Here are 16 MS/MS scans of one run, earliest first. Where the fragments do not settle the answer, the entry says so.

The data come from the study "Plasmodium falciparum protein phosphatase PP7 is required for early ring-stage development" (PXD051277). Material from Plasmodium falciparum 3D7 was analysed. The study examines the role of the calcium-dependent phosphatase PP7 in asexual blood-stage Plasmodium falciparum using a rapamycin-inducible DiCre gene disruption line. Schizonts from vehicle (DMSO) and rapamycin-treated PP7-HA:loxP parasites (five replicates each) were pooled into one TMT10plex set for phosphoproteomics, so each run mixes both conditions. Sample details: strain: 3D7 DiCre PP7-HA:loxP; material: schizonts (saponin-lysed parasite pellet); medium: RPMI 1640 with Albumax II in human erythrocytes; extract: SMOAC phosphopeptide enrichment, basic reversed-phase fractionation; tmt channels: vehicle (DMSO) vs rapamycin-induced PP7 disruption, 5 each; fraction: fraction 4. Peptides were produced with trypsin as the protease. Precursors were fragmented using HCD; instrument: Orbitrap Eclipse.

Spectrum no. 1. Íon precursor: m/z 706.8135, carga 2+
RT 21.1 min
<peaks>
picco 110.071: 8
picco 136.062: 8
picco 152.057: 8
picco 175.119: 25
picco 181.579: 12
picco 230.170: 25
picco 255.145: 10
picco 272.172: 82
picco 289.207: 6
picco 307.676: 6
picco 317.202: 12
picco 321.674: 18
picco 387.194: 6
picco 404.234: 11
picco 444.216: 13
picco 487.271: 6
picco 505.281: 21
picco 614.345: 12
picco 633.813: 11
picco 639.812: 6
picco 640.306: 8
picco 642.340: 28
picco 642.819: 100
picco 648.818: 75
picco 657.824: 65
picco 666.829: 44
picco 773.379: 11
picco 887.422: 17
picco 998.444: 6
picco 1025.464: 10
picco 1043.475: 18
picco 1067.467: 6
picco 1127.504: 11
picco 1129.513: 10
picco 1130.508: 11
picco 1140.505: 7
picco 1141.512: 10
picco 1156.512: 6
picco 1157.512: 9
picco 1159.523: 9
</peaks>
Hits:
1) [+229.1629]-SSTHMNSS[+79.9663]PR	98%
Error: +0.4 ppm | Explained intensity: 50% | Bonds covered: 8 of 9
Assignments:
| m/z | ion |
|---|---|
| 175.119 | y1+ |
| 272.172 | y2+ |
| 317.202 | b1+ |
| 404.234 | b2+ |
| 505.281 | b3+ |
| 642.340 | b4+ |
| 773.379 | b5+ |
| 387.194 | b5++ |
| 887.422 | b6+ |
| 444.216 | b6++ |
| 255.145 | y2-NH3+ |
| 998.444 | y9-H3PO4+ |
| 487.271 | b3-H2O+ |
| 1043.475 | b8-H3PO4+ |
| 289.207 | a1+ |
| 614.345 | a4+ |
| 657.824 | p-H3PO4++ |
| 110.071 | immonium H |
| 230.170 | whole tag |

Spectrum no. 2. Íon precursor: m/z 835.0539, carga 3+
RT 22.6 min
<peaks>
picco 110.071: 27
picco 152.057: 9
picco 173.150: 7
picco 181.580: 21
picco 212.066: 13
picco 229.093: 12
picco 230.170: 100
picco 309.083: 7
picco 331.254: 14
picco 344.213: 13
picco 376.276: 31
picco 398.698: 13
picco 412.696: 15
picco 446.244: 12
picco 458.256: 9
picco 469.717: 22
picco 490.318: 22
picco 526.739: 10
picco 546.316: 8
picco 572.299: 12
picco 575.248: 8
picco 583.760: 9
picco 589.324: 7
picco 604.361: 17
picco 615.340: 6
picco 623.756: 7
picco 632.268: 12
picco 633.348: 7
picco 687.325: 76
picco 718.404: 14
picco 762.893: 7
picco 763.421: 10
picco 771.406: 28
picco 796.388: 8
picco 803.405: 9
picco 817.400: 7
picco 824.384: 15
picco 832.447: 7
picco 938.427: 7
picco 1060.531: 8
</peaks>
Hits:
1) [+229.1629]-NNNDHNNNNYNNNNNNK[+229.1629]	99%
Error: +0.5 ppm | Explained intensity: 70% | Bonds covered: 14 of 16
Assignments:
| m/z | ion |
|---|---|
| 376.276 | y1+ |
| 490.318 | y2+ |
| 604.361 | y3+ |
| 718.404 | y4+ |
| 832.447 | y5+ |
| 1060.531 | y7+ |
| 344.213 | b1+ |
| 458.256 | b2+ |
| 572.299 | b3+ |
| 687.325 | b4+ |
| 824.384 | b5+ |
| 412.696 | b5++ |
| 938.427 | b6+ |
| 469.717 | b6++ |
| 526.739 | b7++ |
| 583.760 | b8++ |
| 575.248 | b8-NH3++ |
| 632.268 | b9-NH3++ |
| 796.388 | a5+ |
| 229.093 | int NN |
| 110.071 | immonium H |
| 230.170 | whole tag |

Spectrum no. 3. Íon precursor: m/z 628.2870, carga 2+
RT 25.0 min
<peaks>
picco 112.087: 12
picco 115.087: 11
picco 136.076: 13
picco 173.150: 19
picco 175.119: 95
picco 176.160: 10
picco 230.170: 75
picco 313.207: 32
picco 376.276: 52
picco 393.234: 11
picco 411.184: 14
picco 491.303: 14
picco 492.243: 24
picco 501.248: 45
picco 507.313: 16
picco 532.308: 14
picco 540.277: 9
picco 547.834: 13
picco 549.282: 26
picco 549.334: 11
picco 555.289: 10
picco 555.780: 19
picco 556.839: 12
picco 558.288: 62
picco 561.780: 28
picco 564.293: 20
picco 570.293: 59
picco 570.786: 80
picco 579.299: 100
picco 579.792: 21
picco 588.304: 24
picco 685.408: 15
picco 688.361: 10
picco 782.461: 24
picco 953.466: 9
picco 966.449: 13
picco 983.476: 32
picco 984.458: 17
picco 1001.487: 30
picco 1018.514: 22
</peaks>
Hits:
1) [+229.1629]-YRS[+79.9663]SYDR	45%
2) [+229.1629]-YRSS[+79.9663]YDR	45%
Assignments (best match):
| m/z | ion |
|---|---|
| 175.119 | y1+ |
| 393.234 | b1+ |
| 549.334 | b2+ |
| 532.308 | b2-NH3+ |
| 983.476 | b6-H3PO4+ |
| 492.243 | b6-H3PO4++ |
| 579.299 | p-H3PO4++ |
| 112.087 | immonium R-NH3 |
| 136.076 | immonium Y |
| 230.170 | whole tag |

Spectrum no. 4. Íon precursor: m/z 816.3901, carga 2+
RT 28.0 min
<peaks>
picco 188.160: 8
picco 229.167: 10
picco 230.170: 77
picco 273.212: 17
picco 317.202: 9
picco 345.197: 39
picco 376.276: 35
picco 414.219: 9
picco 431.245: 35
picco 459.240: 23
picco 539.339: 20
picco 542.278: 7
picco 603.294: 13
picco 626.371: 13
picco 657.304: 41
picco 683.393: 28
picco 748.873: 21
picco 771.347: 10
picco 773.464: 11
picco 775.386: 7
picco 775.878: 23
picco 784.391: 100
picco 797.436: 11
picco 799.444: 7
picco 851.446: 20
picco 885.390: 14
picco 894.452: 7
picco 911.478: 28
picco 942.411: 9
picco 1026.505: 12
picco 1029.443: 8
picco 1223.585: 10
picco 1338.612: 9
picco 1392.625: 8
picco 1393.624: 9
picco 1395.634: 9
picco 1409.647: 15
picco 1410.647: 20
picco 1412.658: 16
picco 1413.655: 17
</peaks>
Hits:
1) [+229.1629]-DNM[+15.9949]DNNGSYK[+229.1629]	99%
Error: -0.4 ppm | Explained intensity: 68% | Bonds covered: 9 of 9
Assignments:
| m/z | ion |
|---|---|
| 376.276 | y1+ |
| 539.339 | y2+ |
| 626.371 | y3+ |
| 683.393 | y4+ |
| 797.436 | y5+ |
| 911.478 | y6+ |
| 1026.505 | y7+ |
| 345.197 | b1+ |
| 459.240 | b2+ |
| 894.452 | y6-NH3+ |
| 1223.585 | y9-CH4SO+ |
| 542.278 | b3-CH4SO+ |
| 657.304 | b4-CH4SO+ |
| 771.347 | b5-CH4SO+ |
| 885.390 | b6-CH4SO+ |
| 942.411 | b7-CH4SO+ |
| 1029.443 | b8-CH4SO+ |
| 317.202 | a1+ |
| 431.245 | a2+ |
| 784.391 | p-CH4SO++ |
| 230.170 | whole tag |

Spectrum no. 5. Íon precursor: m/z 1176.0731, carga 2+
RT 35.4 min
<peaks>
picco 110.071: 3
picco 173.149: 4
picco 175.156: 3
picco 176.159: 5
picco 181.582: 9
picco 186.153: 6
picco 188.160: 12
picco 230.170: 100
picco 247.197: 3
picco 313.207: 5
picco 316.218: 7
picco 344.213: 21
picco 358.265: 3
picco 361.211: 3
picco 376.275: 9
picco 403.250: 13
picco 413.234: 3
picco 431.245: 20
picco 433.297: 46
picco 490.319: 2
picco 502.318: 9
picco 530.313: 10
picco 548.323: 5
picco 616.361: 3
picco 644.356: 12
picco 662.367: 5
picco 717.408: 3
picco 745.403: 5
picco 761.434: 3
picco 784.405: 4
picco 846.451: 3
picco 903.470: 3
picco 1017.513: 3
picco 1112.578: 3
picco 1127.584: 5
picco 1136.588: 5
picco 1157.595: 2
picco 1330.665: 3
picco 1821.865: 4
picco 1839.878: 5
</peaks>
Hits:
1) [+229.1629]-NSVNTTGNRS[+79.9663]SYVNDGK[+229.1629]	40%
2) [+229.1629]-NSVNTTGNRSS[+79.9663]YVNDGK[+229.1629]	35%
3) [+229.1629]-NSVNTTGNRSSY[+79.9663]VNDGK[+229.1629]	20%
Assignments (best match):
| m/z | ion |
|---|---|
| 376.275 | y1+ |
| 433.297 | y2+ |
| 548.323 | y3+ |
| 662.367 | y4+ |
| 761.434 | y5+ |
| 344.213 | b1+ |
| 431.245 | b2+ |
| 530.313 | b3+ |
| 644.356 | b4+ |
| 745.403 | b5+ |
| 846.451 | b6+ |
| 903.470 | b7+ |
| 1017.513 | b8+ |
| 358.265 | y1-H2O+ |
| 413.234 | b2-H2O+ |
| 316.218 | a1+ |
| 403.250 | a2+ |
| 502.318 | a3+ |
| 616.361 | a4+ |
| 717.408 | a5+ |
| 230.170 | whole tag |

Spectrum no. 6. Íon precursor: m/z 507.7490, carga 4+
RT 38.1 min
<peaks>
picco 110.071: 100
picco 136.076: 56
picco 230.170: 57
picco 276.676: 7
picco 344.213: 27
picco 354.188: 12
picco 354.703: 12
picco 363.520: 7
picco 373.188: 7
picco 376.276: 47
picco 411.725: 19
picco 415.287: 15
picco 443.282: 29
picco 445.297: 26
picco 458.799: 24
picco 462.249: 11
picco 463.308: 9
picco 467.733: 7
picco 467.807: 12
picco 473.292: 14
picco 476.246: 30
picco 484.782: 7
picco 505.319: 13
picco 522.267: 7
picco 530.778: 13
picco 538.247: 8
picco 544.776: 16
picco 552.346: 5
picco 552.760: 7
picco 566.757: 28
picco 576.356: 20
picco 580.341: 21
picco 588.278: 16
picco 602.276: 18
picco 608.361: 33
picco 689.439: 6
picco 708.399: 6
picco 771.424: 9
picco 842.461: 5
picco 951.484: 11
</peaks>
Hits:
1) [+229.1629]-NVHQNEHAYYS[+79.9663]K[+229.1629]	99%
Error: +0.1 ppm | Explained intensity: 69% | Bonds covered: 8 of 11
Assignments:
| m/z | ion |
|---|---|
| 376.276 | y1+ |
| 344.213 | b1+ |
| 443.282 | b2+ |
| 580.341 | b3+ |
| 708.399 | b4+ |
| 354.703 | b4++ |
| 411.725 | b5++ |
| 951.484 | b6+ |
| 476.246 | b6++ |
| 544.776 | b7++ |
| 363.520 | b7+++ |
| 445.297 | y2-H3PO4+ |
| 608.361 | y3-H3PO4+ |
| 771.424 | y4-H3PO4+ |
| 842.461 | y5-H3PO4+ |
| 467.733 | b6-NH3++ |
| 415.287 | a2+ |
| 552.346 | a3+ |
| 110.071 | immonium H |
| 136.076 | immonium Y |
| 230.170 | whole tag |

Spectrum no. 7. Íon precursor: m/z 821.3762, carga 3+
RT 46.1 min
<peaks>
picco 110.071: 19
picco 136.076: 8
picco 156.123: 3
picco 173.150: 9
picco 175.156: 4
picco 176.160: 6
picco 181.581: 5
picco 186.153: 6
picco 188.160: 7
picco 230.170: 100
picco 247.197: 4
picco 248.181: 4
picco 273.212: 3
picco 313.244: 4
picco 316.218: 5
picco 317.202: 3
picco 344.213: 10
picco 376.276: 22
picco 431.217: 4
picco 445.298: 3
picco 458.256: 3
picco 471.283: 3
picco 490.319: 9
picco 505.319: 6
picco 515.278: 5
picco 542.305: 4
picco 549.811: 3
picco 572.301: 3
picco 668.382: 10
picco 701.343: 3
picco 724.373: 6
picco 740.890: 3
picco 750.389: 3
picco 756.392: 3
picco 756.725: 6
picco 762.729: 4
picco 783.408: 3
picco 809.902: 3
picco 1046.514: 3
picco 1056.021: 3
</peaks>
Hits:
1) [+229.1629]-NGNK[+229.1629]S[+79.9663]SS[+79.9663]EQEDYEK[+229.1629]	50%
2) [+229.1629]-NGNK[+229.1629]S[+79.9663]S[+79.9663]SEQEDYEK[+229.1629]	45%
Assignments (best match):
| m/z | ion |
|---|---|
| 376.276 | y1+ |
| 505.319 | y2+ |
| 668.382 | y3+ |
| 783.408 | y4+ |
| 344.213 | b1+ |
| 515.278 | b3+ |
| 471.283 | b5-H3PO4++ |
| 316.218 | a1+ |
| 136.076 | immonium Y |
| 230.170 | whole tag |

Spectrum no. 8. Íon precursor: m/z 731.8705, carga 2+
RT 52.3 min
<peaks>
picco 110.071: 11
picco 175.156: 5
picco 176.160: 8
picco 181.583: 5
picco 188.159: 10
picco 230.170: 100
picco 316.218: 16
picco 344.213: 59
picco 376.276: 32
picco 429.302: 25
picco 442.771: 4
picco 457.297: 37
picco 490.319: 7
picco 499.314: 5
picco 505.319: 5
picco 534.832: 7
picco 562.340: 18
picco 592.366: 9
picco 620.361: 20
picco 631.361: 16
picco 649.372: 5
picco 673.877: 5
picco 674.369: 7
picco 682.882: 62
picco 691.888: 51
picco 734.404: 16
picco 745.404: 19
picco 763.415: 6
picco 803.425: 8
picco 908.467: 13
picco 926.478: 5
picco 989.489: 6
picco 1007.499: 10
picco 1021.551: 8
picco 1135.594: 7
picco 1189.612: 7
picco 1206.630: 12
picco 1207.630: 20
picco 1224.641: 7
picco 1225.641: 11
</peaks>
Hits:
1) [+229.1629]-NLYNS[+79.9663]GEK[+229.1629]	99%
Error: -0.4 ppm | Explained intensity: 69% | Bonds covered: 7 of 7
Assignments:
| m/z | ion |
|---|---|
| 376.276 | y1+ |
| 505.319 | y2+ |
| 562.340 | y3+ |
| 344.213 | b1+ |
| 457.297 | b2+ |
| 620.361 | b3+ |
| 734.404 | b4+ |
| 631.361 | y4-H3PO4+ |
| 745.404 | y5-H3PO4+ |
| 908.467 | y6-H3PO4+ |
| 1021.551 | y7-H3PO4+ |
| 803.425 | b5-H3PO4+ |
| 989.489 | b7-H3PO4+ |
| 316.218 | a1+ |
| 429.302 | a2+ |
| 592.366 | a3+ |
| 682.882 | p-H3PO4++ |
| 230.170 | whole tag |

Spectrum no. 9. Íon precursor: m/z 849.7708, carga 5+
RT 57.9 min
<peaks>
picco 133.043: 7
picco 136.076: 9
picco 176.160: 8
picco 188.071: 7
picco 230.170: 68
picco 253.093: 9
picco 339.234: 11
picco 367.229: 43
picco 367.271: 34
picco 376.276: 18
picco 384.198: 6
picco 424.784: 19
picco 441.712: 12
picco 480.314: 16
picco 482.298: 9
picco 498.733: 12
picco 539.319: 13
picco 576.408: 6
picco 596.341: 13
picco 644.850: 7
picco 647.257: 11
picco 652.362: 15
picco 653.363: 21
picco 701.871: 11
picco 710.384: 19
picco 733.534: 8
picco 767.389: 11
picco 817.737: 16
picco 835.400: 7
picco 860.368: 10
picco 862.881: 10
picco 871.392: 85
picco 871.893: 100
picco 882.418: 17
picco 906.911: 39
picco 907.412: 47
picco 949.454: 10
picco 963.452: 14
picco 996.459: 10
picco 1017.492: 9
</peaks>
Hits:
1) [+229.1629]-HIGDDDNVC[+57.0215]RTNDAIC[+57.0215]S[+79.9663]NES[+79.9663]YNNNNDDK[+229.1629]K[+229.1629]	60%
2) [+229.1629]-HIGDDDNVC[+57.0215]RTNDAIC[+57.0215]S[+79.9663]NESY[+79.9663]NNNNDDK[+229.1629]K[+229.1629]	20%
3) [+229.1629]-HIGDDDNVC[+57.0215]RTNDAIC[+57.0215]SNES[+79.9663]Y[+79.9663]NNNNDDK[+229.1629]K[+229.1629]	15%
Assignments (best match):
| m/z | ion |
|---|---|
| 376.276 | y1+ |
| 733.534 | y2+ |
| 367.271 | y2++ |
| 424.784 | y3++ |
| 482.298 | y4++ |
| 539.319 | y5++ |
| 596.341 | y6++ |
| 653.363 | y7++ |
| 710.384 | y8++ |
| 367.229 | b1+ |
| 480.314 | b2+ |
| 652.362 | b4+ |
| 767.389 | b5+ |
| 384.198 | b5++ |
| 882.418 | b6+ |
| 441.712 | b6++ |
| 996.459 | b7+ |
| 498.733 | b7++ |
| 871.392 | b13++ |
| 906.911 | b14++ |
| 963.452 | b15++ |
| 644.850 | y7-NH3++ |
| 701.871 | y8-NH3++ |
| 862.881 | b13-NH3++ |
| 339.234 | a1+ |
| 133.043 | immonium C(cam) |
| 136.076 | immonium Y |
| 230.170 | whole tag |
| 871.893 | b13++ isotope |
| 907.412 | b14++ isotope |

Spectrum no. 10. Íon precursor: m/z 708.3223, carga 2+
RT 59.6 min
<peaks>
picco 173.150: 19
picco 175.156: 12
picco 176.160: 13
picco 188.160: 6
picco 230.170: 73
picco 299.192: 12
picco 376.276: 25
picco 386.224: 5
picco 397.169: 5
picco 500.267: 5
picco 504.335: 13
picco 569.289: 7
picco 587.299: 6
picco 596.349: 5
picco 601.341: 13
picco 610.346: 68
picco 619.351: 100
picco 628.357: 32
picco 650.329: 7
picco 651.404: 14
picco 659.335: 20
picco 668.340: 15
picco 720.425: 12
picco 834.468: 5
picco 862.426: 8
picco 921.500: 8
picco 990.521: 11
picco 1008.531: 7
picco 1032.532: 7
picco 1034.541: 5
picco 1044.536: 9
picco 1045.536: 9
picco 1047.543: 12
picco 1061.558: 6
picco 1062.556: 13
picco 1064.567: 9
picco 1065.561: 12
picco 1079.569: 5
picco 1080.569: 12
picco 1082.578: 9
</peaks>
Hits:
1) [+229.1629]-S[+79.9663]SNS[+79.9663]FQK[+229.1629]	99%
Error: -0.0 ppm | Explained intensity: 29% | Bonds covered: 4 of 6
Assignments:
| m/z | ion |
|---|---|
| 376.276 | y1+ |
| 504.335 | y2+ |
| 651.404 | y3+ |
| 397.169 | b1+ |
| 720.425 | y4-H3PO4+ |
| 834.468 | y5-H3PO4+ |
| 921.500 | y6-H3PO4+ |
| 386.224 | b2-H3PO4+ |
| 500.267 | b3-H3PO4+ |
| 659.335 | p-H3PO4++ |
| 230.170 | whole tag |

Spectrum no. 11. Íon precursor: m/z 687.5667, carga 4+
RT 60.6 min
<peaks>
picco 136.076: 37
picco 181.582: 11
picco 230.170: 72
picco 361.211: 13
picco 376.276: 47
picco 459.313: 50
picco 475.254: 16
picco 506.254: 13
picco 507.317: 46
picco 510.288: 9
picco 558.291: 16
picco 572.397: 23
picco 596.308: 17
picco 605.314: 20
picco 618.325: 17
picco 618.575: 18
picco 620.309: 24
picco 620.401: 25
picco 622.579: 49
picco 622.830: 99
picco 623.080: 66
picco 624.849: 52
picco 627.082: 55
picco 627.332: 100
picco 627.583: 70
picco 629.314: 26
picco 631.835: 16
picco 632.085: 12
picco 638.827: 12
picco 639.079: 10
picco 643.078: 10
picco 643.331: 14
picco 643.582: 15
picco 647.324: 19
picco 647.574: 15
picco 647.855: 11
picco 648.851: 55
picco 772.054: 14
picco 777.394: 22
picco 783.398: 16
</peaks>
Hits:
1) [+229.1629]-M[+15.9949]NT[+79.9663]NNRS[+79.9663]IDERNNYLMK[+229.1629]	65%
2) [+229.1629]-MNT[+79.9663]NNRS[+79.9663]IDERNNYLM[+15.9949]K[+229.1629]	20%
3) something unlisted	15%
Assignments (best match):
| m/z | ion |
|---|---|
| 376.276 | y1+ |
| 507.317 | y2+ |
| 620.401 | y3+ |
| 648.851 | y8++ |
| 136.076 | immonium Y |
| 230.170 | whole tag |

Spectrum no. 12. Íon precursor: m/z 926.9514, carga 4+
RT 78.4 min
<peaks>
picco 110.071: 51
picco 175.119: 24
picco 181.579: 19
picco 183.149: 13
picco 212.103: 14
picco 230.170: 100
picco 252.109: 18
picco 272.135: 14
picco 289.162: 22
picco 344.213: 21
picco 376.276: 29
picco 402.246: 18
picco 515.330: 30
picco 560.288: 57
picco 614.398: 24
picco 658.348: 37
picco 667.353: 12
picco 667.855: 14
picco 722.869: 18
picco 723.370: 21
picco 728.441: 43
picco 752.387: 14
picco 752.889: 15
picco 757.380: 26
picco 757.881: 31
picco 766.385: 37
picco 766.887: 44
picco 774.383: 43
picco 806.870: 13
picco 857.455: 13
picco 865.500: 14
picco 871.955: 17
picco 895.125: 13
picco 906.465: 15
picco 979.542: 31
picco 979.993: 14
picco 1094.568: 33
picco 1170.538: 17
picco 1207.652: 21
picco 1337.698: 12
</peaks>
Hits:
1) [+229.1629]-NTDVDK[+229.1629]SDES[+79.9663]PLSEQNAEIDNHNVLINR	60%
2) [+229.1629]-NTDVDK[+229.1629]S[+79.9663]DESPLSEQNAEIDNHNVLINR	35%
Assignments (best match):
| m/z | ion |
|---|---|
| 175.119 | y1+ |
| 289.162 | y2+ |
| 402.246 | y3+ |
| 515.330 | y4+ |
| 614.398 | y5+ |
| 728.441 | y6+ |
| 865.500 | y7+ |
| 979.542 | y8+ |
| 1094.568 | y9+ |
| 1207.652 | y10+ |
| 344.213 | b1+ |
| 560.288 | b3+ |
| 774.383 | b5+ |
| 667.353 | b8++ |
| 272.135 | y2-NH3+ |
| 752.387 | y13-H2O++ |
| 658.348 | b8-H2O++ |
| 722.869 | b9-H2O++ |
| 766.385 | b10-H3PO4++ |
| 252.109 | int NH |
| 110.071 | immonium H |
| 230.170 | whole tag |
| 667.855 | b8++ isotope |
| 723.370 | b9-H2O++ isotope |
| 752.889 | y13-H2O++ isotope |
| 766.887 | b10-H3PO4++ isotope |

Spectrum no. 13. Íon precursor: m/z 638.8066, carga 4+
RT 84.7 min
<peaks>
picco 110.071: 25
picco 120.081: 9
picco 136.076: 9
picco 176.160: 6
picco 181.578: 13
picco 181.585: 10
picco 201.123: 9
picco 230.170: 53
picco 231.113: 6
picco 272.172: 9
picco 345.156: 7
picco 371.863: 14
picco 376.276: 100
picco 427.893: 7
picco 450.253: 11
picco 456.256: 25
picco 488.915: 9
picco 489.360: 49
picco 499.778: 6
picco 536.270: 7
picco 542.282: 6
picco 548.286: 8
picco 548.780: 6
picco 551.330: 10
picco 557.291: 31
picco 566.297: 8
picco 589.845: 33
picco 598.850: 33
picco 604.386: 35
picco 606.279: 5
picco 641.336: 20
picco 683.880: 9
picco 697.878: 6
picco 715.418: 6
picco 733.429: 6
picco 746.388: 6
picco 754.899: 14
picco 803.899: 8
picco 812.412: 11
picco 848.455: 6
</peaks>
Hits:
1) [+229.1629]-RRHYS[+79.9663]SDVS[+79.9663]LNDEDLK[+229.1629]	85%
2) [+229.1629]-RRHYSS[+79.9663]DVS[+79.9663]LNDEDLK[+229.1629]	10%
Error: +3.8 ppm | Explained intensity: 55% | Bonds covered: 6 of 15
Assignments (best match):
| m/z | ion |
|---|---|
| 376.276 | y1+ |
| 489.360 | y2+ |
| 604.386 | y3+ |
| 733.429 | y4+ |
| 848.455 | y5+ |
| 606.279 | b7++ |
| 715.418 | y4-H2O+ |
| 456.256 | b5-H3PO4++ |
| 499.778 | b6-H3PO4++ |
| 557.291 | b7-H3PO4++ |
| 110.071 | immonium H |
| 136.076 | immonium Y |
| 230.170 | whole tag |

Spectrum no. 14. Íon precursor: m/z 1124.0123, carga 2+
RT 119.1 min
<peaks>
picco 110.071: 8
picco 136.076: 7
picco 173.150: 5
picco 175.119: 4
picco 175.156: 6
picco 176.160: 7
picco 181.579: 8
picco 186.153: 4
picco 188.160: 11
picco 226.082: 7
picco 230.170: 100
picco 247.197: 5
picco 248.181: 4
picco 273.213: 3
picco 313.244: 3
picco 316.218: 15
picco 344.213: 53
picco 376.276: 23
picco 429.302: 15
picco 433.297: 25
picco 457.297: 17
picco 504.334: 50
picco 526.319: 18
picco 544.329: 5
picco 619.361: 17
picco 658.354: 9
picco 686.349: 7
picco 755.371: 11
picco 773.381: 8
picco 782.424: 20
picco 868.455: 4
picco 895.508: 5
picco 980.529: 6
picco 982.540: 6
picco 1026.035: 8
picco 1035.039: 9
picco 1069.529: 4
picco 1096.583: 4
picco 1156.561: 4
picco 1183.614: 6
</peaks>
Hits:
1) [+229.1629]-NLSC[+57.0215]S[+79.9663]LS[+79.9663]NSIYDAGK[+229.1629]	70%
2) [+229.1629]-NLS[+79.9663]C[+57.0215]SLS[+79.9663]NSIYDAGK[+229.1629]	15%
3) [+229.1629]-NLS[+79.9663]C[+57.0215]S[+79.9663]LSNSIYDAGK[+229.1629]	10%
Assignments (best match):
| m/z | ion |
|---|---|
| 376.276 | y1+ |
| 433.297 | y2+ |
| 504.334 | y3+ |
| 619.361 | y4+ |
| 782.424 | y5+ |
| 895.508 | y6+ |
| 982.540 | y7+ |
| 1096.583 | y8+ |
| 344.213 | b1+ |
| 457.297 | b2+ |
| 544.329 | b3+ |
| 526.319 | b3-H2O+ |
| 686.349 | b4-H2O+ |
| 773.381 | b5-H3PO4+ |
| 316.218 | a1+ |
| 429.302 | a2+ |
| 136.076 | immonium Y |
| 230.170 | whole tag |

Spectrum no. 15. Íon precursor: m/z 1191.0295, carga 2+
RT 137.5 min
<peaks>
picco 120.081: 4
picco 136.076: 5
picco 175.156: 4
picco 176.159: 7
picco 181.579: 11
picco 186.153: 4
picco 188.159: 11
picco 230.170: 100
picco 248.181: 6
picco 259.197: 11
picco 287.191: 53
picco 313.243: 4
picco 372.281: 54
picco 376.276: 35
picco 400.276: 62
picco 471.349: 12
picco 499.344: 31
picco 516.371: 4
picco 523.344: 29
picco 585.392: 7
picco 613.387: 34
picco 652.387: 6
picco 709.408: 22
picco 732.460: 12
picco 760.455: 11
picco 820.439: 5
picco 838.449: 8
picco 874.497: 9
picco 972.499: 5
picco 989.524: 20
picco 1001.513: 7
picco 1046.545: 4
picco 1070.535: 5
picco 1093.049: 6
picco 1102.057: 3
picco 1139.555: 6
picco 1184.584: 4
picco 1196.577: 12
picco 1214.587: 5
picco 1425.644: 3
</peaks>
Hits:
1) [+229.1629]-GIVNFNDGS[+79.9663]S[+79.9663]YEGEFK[+229.1629]	99%
Error: +0.6 ppm | Explained intensity: 86% | Bonds covered: 14 of 15
Assignments:
| m/z | ion |
|---|---|
| 376.276 | y1+ |
| 523.344 | y2+ |
| 652.387 | y3+ |
| 709.408 | y4+ |
| 838.449 | y5+ |
| 1001.513 | y6+ |
| 287.191 | b1+ |
| 400.276 | b2+ |
| 499.344 | b3+ |
| 613.387 | b4+ |
| 760.455 | b5+ |
| 874.497 | b6+ |
| 989.524 | b7+ |
| 1046.545 | b8+ |
| 820.439 | y5-H2O+ |
| 1070.535 | y7-H3PO4+ |
| 972.499 | b7-NH3+ |
| 259.197 | a1+ |
| 372.281 | a2+ |
| 471.349 | a3+ |
| 585.392 | a4+ |
| 732.460 | a5+ |
| 120.081 | immonium F |
| 136.076 | immonium Y |
| 230.170 | whole tag |

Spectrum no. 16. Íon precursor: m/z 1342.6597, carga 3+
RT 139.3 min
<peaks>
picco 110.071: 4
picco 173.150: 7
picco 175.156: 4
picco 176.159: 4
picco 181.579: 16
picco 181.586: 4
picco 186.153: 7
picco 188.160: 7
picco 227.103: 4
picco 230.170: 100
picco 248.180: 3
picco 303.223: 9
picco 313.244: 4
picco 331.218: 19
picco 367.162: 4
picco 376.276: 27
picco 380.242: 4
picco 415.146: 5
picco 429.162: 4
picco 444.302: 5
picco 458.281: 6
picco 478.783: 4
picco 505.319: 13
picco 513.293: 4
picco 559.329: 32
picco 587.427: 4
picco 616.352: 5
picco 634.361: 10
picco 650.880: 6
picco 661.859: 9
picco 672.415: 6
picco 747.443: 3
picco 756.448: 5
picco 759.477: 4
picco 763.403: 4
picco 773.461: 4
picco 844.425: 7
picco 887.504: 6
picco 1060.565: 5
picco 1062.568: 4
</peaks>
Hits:
1) [+229.1629]-TIDITNLSGTK[+229.1629]EEEEIIDS[+79.9663]LS[+79.9663]ENEIEEK[+229.1629]	25%
2) [+229.1629]-TIDITNLS[+79.9663]GTK[+229.1629]EEEEIIDSLS[+79.9663]ENEIEEK[+229.1629]	20%
3) [+229.1629]-TIDITNLS[+79.9663]GTK[+229.1629]EEEEIIDS[+79.9663]LSENEIEEK[+229.1629]	20%
4) [+229.1629]-TIDITNLS[+79.9663]GT[+79.9663]K[+229.1629]EEEEIIDSLSENEIEEK[+229.1629]	10%
5) something unlisted	25%
Assignments (best match):
| m/z | ion |
|---|---|
| 376.276 | y1+ |
| 505.319 | y2+ |
| 634.361 | y3+ |
| 747.443 | y4+ |
| 331.218 | b1+ |
| 444.302 | b2+ |
| 559.329 | b3+ |
| 672.415 | b4+ |
| 773.461 | b5+ |
| 887.504 | b6+ |
| 616.352 | y3-H2O+ |
| 303.223 | a1+ |
| 230.170 | whole tag |